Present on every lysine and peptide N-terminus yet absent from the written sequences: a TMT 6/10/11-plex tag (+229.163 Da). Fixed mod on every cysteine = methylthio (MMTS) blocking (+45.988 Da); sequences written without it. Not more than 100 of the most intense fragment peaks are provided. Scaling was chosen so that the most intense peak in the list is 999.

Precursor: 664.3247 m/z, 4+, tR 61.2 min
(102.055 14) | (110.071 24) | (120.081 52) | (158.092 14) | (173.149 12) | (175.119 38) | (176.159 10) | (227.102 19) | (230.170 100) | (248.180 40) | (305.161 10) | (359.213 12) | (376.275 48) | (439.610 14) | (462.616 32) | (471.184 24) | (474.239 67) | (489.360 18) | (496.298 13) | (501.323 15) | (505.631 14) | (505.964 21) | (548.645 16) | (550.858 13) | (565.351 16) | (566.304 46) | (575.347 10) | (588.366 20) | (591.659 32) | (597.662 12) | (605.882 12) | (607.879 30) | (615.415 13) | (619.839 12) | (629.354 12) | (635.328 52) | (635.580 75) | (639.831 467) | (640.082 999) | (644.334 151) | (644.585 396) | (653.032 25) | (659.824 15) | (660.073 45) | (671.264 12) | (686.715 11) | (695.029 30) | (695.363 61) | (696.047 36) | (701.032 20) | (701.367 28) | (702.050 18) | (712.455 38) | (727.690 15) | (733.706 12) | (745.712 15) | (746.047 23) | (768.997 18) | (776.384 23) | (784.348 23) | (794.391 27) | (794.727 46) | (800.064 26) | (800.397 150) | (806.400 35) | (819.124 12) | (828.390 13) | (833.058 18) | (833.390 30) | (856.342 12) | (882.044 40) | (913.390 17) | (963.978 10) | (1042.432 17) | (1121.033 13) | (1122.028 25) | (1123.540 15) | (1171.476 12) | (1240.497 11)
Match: EDAKGKS[Phospho]EEELAECFR 0.99
Modifications: phosphorylation on S7
Formula: C101[13C]12H184N24[15N]3O39PS2
Calculated monoisotopic mass: 2653.2737 Da
Precursor mass error: -1.5 ppm
Matched intensity: 50%
Backbone bonds with an ion: 10 of 15
From protein: Troponin C, skeletal muscle (Tnnc2, P20801)
Species: Mus musculus
Fragment assignments: 640.082 [prec-H3PO4++++ M+1], 639.831 [prec-H3PO4++++], 230.170 [intact tag], 474.239 [b2], 120.081 [immonium F], 660.073 [prec-NH3++++], 175.119 [y1], 471.184 [y3], 784.348 [y6], 1042.432 [y8], 913.390 [y7], 659.824 [prec-H2O++++], 727.690 [y14+++], 102.055 [immonium E], 158.092 [y1-NH3], 439.610 [b6+++], 1171.476 [y9], 671.264 [y5], 359.213 [b1], 1240.497 [y10-H3PO4], 305.161 [y2-NH3]

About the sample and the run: Sample: Mus musculus. Sample details: strain: C57BL/6J; material: quadriceps muscle; extract: TiO2 phosphopeptide enrichment (acetyl-lysine flow-through); sex: female; mixed groups: young, aged, aged + Corylin, pooled reference. Protein digestion was performed with trypsin. Data acquired on Orbitrap Fusion Lumos.